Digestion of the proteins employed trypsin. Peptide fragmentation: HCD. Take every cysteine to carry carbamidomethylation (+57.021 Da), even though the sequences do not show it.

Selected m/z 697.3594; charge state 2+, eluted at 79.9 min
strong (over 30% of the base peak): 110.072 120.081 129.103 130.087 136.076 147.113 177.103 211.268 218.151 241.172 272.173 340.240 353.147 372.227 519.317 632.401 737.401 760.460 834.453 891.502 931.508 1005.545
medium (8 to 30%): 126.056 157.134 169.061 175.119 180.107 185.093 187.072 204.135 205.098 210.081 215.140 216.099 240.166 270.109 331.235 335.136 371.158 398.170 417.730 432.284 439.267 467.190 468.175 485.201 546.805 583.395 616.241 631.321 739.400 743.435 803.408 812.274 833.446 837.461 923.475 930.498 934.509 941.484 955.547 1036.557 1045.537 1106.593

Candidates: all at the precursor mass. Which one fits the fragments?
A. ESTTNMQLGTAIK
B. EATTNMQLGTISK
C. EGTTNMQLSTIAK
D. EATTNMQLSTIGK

C, i.e. EGTTNMQLSTIAK. Tally of matched b and y ions: 3 for A, 1 for B, 11 for C and 2 for D.

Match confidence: very strong
Peak annotations: y1 = 147.113; y2 = 218.151; y3 = 331.235; y4 = 432.284; y5 = 519.317; y6 = 632.401; y7 = 760.460; y8 = 891.502; y9 = 1005.545; y10 = 1106.593; b2 = 187.072; y1-H2O = 129.103; y1-NH3 = 130.087; y7-NH3 = 743.435; b2-H2O = 169.061; b3-H2O = 270.109; b4-H2O = 371.158; b5-H2O = 485.201; b6-H2O = 616.241